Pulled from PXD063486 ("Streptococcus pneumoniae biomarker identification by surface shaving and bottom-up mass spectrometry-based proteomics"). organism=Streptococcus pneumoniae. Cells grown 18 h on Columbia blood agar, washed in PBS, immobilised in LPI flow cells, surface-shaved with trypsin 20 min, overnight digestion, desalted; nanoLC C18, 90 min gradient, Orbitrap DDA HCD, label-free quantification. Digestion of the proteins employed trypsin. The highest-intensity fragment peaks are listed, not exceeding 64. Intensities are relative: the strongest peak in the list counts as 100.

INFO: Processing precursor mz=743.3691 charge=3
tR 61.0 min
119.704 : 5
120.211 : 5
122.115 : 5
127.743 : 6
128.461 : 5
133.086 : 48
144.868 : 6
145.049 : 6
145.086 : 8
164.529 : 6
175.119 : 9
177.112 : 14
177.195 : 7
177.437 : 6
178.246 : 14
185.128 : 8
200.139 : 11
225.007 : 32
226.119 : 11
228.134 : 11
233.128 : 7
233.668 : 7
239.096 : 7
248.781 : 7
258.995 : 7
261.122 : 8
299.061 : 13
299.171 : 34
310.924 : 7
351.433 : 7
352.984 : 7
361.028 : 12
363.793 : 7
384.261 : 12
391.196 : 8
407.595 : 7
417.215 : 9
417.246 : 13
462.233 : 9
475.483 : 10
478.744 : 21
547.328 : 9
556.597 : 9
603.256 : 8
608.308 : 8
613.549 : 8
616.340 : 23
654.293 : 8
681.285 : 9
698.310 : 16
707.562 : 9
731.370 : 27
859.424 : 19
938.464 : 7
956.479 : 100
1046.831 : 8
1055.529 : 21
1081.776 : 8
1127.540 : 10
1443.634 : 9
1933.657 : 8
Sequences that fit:
#1 IANIYPLDSNGNPQDAQLER (99%)
Modifications: none; Elemental formula: C95H150N28O34; Calculated monoisotopic mass: 2227.0869 Da; Precursor error: -0.7 ppm; Bond coverage: 10 of 19; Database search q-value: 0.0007; Residues whose order the peaks leave open: I1-A2, I4-L7, D8-N10, G11-N12, A16-Q17, L18-E19
Peak assignments: y1+ +R = 175.12, y3+ +LE = 417.25, y5+ +AQ = 616.34, y6+ +D = 731.37, y7+ +Q = 859.42, y8+ +P = 956.48, y8++ = 478.74, y10+ +GN = 1127.54, y13+ +DSN = 1443.63, b2+ +IA = 185.13, b3+ +N = 299.17, y8-H2O+ = 938.46, internal NIY = 391.20, internal ANIY = 462.23